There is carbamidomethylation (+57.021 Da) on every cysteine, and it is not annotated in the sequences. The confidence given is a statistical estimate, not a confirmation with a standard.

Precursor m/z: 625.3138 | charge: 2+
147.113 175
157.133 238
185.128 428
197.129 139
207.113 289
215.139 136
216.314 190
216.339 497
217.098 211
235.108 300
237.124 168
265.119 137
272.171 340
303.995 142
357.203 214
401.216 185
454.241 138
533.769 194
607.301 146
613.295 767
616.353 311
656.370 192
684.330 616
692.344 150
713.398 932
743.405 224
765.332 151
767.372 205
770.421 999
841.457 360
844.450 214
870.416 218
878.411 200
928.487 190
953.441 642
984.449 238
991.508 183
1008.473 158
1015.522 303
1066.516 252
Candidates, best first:
1) FSSSAGPPPAGFK (secure)
Modified residues: none
Share of listed intensity explained: 34%
Backbone bonds with an ion: 6 of 12
Protein match: Store-operated calcium entry-associated regulatory factor (SARAF, Q08E24)
Residues: 217-229
Protein's organism: Bos taurus
Observed mass: 1248.613 Da
Interpreted peaks: 770.421 (y8) | 713.398 (y7) | 841.457 (y9) | 1015.522 (y11) | 235.108 (b2) | 207.113 (a2) | 357.203 (y7++) | 217.098 (b2-H2O) | 928.487 (y10) | 147.113 (y1)

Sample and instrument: Sample source (organism): Bos taurus. Testis tissue homogenized, digested with PreOmics iST kit; label-free DDA on Q Exactive HF-X with M-Class UPLC, C18 column, 85 min gradient. Conditions of this sample: material: testes parenchyma. Protein cleavage by trypsin. Fragmented by HCD.